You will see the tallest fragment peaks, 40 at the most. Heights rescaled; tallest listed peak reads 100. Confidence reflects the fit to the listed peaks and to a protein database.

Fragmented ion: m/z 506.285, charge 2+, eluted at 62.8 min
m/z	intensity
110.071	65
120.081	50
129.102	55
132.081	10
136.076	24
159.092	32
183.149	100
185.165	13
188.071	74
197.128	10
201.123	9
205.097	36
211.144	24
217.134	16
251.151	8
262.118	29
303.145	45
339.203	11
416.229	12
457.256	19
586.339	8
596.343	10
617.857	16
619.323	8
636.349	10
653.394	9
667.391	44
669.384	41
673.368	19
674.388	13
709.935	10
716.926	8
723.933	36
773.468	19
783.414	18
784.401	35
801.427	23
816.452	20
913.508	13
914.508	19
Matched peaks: immonium H = 110.071, immonium F = 120.081, a2 = 183.149, b2 = 211.144, int(LH) = 251.151, y2 = 303.145, b3 = 339.203, y3 = 416.229, y5 = 586.339, b6 = 596.343, y6 = 673.368, y7-18 = 783.414, y7-17 = 784.401, y7 = 801.427, y8 = 914.508
Leading candidate: PIQSGILHF (confidence 99%)
PTMs: none | Intensity explained: 44% | Backbone bonds with an ion: 6 of 8 | From protein: NAD(P)H dehydrogenase [quinone] 1 (NQO1, P15559) | Location: 171-179 | Protein's organism: Homo sapiens | Observed mass: 1010.555 Da

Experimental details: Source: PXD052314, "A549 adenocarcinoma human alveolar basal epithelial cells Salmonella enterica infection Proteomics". Species listed for the study: Escherichia coli and Homo sapiens. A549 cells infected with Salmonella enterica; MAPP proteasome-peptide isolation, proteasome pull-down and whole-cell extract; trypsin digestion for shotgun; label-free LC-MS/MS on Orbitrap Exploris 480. Experimental condition: strain: A549; material: cells. Digestion: none; peptides measured without protease treatment. Instrument: Orbitrap Exploris 480; fragmentation: HCD.